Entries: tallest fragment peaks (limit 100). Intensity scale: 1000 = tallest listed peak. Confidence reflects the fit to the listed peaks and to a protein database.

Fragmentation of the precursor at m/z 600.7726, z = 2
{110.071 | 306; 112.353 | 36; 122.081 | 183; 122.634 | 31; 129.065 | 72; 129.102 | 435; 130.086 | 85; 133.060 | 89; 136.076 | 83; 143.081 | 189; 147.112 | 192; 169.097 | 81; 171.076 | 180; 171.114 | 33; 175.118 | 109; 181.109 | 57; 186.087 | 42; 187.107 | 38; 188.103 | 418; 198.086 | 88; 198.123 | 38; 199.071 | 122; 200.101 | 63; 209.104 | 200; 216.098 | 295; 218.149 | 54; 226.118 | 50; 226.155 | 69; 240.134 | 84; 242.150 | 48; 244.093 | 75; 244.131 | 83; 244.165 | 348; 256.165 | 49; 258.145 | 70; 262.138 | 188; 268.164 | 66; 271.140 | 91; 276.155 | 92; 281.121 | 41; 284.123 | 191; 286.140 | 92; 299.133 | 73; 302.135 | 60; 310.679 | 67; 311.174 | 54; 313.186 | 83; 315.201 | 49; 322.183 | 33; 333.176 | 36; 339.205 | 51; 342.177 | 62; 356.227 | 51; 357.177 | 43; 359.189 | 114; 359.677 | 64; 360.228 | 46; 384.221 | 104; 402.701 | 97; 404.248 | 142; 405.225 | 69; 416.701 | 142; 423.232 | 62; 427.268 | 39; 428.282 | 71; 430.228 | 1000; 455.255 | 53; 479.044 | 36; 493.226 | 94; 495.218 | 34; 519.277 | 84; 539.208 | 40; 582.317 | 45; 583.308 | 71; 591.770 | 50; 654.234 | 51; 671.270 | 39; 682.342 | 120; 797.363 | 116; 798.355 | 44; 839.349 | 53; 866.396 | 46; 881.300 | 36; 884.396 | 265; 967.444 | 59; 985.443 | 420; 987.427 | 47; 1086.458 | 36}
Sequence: NTTSDYDKEK (confidence 99%)
PTMs: none
Elemental formula: C49H77N13O22
Theoretical neutral mass: 1199.5306 Da
Precursor error: +0.0 ppm
Residues whose order the peaks leave open: N1-T2
Peak annotations: y1-H2O (129.10), y8 (985.44), a2 (188.10), b2 (216.10), y7 (884.40), y1 (147.11), y3 (404.25), b2-NH3 (199.07), y5 (682.34), y6 (797.36), y8 2+ (493.23), y2 (276.16), b2-H2O (198.09), y1-NH3 (130.09), y4 (519.28), immonium Y (136.08), b3-H2O (299.13), y2-H2O (258.15), y8-H2O (967.44), prec-H2O 2+ (591.77), y7-H2O (866.40)

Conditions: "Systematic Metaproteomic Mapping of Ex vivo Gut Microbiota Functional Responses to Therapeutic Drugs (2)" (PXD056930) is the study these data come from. For digestion, trypsin was used. Recorded with HCD fragmentation (instrument: Orbitrap Exploris 480).